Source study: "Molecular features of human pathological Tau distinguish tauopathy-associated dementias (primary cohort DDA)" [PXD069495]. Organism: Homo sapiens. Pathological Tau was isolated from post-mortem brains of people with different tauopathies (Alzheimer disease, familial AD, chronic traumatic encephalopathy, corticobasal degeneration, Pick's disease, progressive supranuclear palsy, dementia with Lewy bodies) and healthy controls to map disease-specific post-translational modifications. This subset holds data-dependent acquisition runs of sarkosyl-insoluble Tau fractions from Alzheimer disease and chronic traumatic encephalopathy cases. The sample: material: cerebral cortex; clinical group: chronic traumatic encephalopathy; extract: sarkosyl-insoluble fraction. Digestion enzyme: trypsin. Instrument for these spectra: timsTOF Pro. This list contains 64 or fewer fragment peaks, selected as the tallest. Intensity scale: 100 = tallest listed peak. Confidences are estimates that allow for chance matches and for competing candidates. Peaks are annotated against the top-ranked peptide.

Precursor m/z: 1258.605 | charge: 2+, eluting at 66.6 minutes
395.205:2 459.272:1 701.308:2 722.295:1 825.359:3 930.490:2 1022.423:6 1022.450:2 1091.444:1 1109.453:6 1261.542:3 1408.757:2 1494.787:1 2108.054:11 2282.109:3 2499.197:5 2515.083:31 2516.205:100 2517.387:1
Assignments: 930.490: y8; 1494.787: y14; 2108.054: y21; 2282.109: y22; 1022.423: b10; 1109.453: b11; 1091.444: b11-H2O; 2516.205: precursor
Potential peptides:
  SFC[+71.0371]PGGTDSVSPPPSVITQENLGR [fairly high]
Modified residues: propionamide on C3; Molecular formula: C107H170N30O38S; Calculated monoisotopic mass: 2515.2013 Da; Bonds covered: 5 of 23; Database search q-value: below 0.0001; Protein's organism: Homo sapiens; Neutral mass: 2515.195 Da